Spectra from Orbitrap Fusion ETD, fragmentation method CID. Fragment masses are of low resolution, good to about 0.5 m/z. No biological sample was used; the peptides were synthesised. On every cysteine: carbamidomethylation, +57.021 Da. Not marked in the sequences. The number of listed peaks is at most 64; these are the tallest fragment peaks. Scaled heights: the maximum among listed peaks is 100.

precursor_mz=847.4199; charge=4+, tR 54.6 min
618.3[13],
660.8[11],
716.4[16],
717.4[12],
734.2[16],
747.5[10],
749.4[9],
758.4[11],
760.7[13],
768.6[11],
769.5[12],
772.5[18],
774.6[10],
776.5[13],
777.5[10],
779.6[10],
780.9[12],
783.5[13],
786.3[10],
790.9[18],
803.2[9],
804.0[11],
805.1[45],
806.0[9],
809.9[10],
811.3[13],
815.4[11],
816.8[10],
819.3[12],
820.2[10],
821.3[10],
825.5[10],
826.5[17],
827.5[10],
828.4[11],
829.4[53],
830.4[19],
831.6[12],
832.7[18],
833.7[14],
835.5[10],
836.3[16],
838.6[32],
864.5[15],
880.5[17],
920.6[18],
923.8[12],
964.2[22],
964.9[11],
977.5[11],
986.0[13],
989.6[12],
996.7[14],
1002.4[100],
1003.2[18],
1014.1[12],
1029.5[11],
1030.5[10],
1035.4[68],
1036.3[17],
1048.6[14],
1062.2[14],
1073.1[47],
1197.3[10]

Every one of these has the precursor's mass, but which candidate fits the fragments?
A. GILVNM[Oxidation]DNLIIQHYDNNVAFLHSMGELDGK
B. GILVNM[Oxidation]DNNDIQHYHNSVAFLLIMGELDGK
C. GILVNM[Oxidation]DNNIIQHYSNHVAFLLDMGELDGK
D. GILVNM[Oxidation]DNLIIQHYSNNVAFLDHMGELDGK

C, peptide GILVNM[Oxidation]DNNIIQHYSNHVAFLLDMGELDGK.

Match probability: 0.90
Alternatives: GILVNMDNNIIQHYSNHVAFLLDM[Oxidation]GELDGK [0.05]
Peak annotations, taking the likeliest candidate:
618.3: y6+
749.4: y7+
864.5: y8+
977.5: y9+
1002.4: y26+++
1035.4: y27+++
1073.1: y28+++